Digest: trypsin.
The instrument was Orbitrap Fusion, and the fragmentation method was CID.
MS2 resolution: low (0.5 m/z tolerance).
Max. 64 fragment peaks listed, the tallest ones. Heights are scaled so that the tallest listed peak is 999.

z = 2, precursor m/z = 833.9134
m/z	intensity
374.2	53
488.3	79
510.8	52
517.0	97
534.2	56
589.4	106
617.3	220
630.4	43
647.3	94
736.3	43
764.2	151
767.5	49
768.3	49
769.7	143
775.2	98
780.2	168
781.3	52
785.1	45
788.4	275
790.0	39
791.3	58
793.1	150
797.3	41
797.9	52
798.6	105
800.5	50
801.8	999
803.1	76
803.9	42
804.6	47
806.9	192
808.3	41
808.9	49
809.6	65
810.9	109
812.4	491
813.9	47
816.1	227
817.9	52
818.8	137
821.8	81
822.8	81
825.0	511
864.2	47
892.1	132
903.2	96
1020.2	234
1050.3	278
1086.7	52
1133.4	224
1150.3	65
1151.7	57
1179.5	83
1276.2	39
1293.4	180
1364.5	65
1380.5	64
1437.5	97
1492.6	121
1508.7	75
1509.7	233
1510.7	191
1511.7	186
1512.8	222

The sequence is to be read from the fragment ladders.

Charge 2+ and m/z 833.9134 put the neutral mass of the precursor at 1665.812 Da.

y ladder from the C-terminus, baseline water + proton = 19.018:
y(n) 534.2: +515.2 = a gap, not read here
y(n) 775.2: +241.0 = a gap that could be L/I + Q
y(n) 903.2: +128.0 = Q
y(n) 1050.3: +147.1 = F
y(n) 1179.5: +129.2 = E
y(n) 1380.5: +201.0 = a gap that could be N + S
What is left from the last y ion to MH+: 286.3 = G with the terminal +229.16

b ladder (N-terminus first), start = proton (1.007):
b(n) 488.3: +487.3 = maybe E + E, after taking off the terminal +229.16
b(n) 617.3: +129.0 = E
b(n) 764.2: +146.9 = F
b(n) 892.1: +127.9 = Q
b(n) 1020.2: +128.1 = Q
b(n) 1133.4: +113.2 = L/I
b(n) 1364.5: +231.1 = a gap that could be A + C(+57.02)
b(n) 1492.6: +128.1 = Q
What remains between the final b ion and the whole peptide (MH+, less water)? 156.2 = R

Reading, N- to C-terminus: (+229.16)-G[201.0]EFQQL[231.1]QR (unresolved stretches are given as masses). Read L as L or I.

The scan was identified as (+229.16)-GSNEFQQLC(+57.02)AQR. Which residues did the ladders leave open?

- SN: calculated 201.075, observed 201.0
- C(+57.02)A: calculated 231.068, observed 231.1
Total: 1665.810 Da calculated, 1665.812 Da from the precursor.

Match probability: 99%
Matched peaks: 488.3 (b(3)); 517.0 (y(4)-NH3); 534.2 (y(4)); 617.3 (b(4)); 647.3 (y(5) or y(10)++); 736.3 (a(5)); 764.2 (b(5)); 775.2 (y(6)); 825.0 (precursor-H2O++); 892.1 (b(6)); 903.2 (y(7)); 1020.2 (b(7)); 1050.3 (y(8)); 1133.4 (b(8)); 1179.5 (y(9)); 1293.4 (y(10) or b(9)); 1364.5 (b(10)); 1380.5 (y(11)); 1492.6 (b(11))